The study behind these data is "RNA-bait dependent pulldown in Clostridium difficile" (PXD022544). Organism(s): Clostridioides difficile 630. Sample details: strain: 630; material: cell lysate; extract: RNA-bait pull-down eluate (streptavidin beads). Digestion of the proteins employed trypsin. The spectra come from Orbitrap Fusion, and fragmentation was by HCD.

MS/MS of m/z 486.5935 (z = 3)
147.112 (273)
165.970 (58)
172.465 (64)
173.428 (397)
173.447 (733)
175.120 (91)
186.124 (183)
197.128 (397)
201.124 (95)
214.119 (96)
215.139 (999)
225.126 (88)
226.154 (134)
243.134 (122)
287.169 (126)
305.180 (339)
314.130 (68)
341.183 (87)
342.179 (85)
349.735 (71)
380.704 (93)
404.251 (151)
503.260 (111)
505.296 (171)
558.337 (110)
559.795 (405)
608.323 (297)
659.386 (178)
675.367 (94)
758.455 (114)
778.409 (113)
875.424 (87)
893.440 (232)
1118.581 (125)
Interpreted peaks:
147.112,y1
305.180,y3
404.251,y4
505.296,y5
778.409,y7
893.440,y8
1118.581,y10
559.795,y10++
608.323,y11++
243.134,b2
287.169,y3-H2O
380.704,y7-H2O++
875.424,y8-H2O
225.126,b2-H2O
215.139,a2
201.124,int(TV)
226.154,int(PK)
341.183,int(PKD)
Proposed peptide: ELPPKDW(ox)ATVGTK
Confidence: 0.75
Close rivals: something unlisted (confidence 0.25)